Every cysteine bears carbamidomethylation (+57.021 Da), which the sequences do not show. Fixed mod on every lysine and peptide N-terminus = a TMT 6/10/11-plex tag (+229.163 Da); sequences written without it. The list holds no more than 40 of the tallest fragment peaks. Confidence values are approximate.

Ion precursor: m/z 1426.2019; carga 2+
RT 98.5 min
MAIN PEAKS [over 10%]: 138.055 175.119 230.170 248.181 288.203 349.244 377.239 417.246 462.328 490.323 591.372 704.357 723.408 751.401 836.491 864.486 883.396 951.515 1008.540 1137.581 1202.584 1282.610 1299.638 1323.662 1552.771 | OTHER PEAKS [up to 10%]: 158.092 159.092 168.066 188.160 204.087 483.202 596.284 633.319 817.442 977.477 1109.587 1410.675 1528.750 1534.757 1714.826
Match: FITCISGEWTQPPQCIATDELR
Confidence: confident, 99%
Mods: only the fixed ones | Molecular formula: C122[13C]4H196N31[15N]O39S2 | Calculated mass: 2850.3883 Da | Precursor error: +0.3 ppm | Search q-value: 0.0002
Interpreted peaks:
175.119,y1+
288.203,y2+
417.246,y3+
633.319,y5+
704.357,y6+
817.442,y7+
977.477,y8+
1202.584,y10+
1299.638,y11+
1528.750,y13+
1714.826,y14+
377.239,b1+
490.323,b2+
591.372,b3+
751.401,b4+
864.486,b5+
951.515,b6+
1008.540,b7+
1137.581,b8+
1323.662,b9+
1552.771,b11+
158.092,y1-NH3+
1282.610,y11-NH3+
1410.675,y12-NH3+
1534.757,b11-H2O+
349.244,a1+
462.328,a2+
723.408,a4+
836.491,a5+
1109.587,a8+
483.202,internal PPQC
596.284,internal PPQCI
159.092,W immonium
230.170,cleaved tag

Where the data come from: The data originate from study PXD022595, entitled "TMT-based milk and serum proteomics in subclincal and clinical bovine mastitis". Derived from Bos taurus. Conditions of this sample: material: serum. Peptides were produced with trypsin as the protease. These spectra were measured on Q Exactive.